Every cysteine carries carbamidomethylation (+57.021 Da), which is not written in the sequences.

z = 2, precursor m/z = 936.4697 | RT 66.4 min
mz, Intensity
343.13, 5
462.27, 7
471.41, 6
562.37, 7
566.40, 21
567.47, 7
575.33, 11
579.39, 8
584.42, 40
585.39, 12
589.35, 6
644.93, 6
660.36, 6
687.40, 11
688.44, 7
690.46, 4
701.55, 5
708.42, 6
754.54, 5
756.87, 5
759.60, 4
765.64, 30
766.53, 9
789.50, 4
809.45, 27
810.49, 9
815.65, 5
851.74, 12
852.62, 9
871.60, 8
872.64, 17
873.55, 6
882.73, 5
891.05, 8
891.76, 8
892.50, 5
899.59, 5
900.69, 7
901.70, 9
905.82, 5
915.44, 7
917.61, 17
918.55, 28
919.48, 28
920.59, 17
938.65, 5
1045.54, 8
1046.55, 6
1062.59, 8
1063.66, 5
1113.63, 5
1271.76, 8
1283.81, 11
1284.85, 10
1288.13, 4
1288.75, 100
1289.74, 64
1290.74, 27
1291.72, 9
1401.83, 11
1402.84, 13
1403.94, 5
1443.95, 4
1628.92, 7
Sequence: AVGDKLPECE[Methyl]AVCGKPK (prob. 90%)
Theoretical neutral mass: 1870.9281 Da
Error: -1.7 ppm
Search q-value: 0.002
Ion assignments:
b5	471.41
b6-18	566.40
b6	584.42
b6+i	585.39
y5	589.35
y11^2	644.93
y12^2	701.55
y7	759.60
y13^2	765.64
y15^2	851.74
y9-17	1045.54
y9	1062.59
y9+i	1063.66
b10	1113.63
y11-17	1271.76
b12	1283.81
b12+i	1284.85
y11	1288.75
y11+i	1289.74
y12	1401.83
b15	1628.92

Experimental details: The sample was obtained from Homo sapiens. Sample details: material: carotid atherosclerotic plaque tissue; clinical group: carotid atherosclerosis; method: SDS-PAGE in-gel tryptic digest, label-free LC-MS/MS; fraction: gel band 22. Enzymatic digestion was performed using trypsin. For these spectra the fragmentation method was CID. Low-resolution MS/MS; allow 0.5 m/z on fragment masses.